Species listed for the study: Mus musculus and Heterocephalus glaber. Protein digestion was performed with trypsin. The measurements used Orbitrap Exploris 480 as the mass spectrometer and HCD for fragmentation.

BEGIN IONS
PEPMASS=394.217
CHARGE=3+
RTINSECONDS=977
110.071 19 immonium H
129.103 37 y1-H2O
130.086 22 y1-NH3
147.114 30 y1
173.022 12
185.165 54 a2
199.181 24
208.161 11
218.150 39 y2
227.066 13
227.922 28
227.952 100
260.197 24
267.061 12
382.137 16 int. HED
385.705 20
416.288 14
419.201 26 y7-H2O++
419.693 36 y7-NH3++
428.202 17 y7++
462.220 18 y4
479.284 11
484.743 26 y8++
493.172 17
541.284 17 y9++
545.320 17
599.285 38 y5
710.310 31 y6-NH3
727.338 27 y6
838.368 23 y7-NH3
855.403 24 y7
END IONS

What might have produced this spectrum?
VLIQQHEDAK [secure, 99%]

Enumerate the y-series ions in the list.
y1, y2, y4, y5, y6, y7, y8 and y9.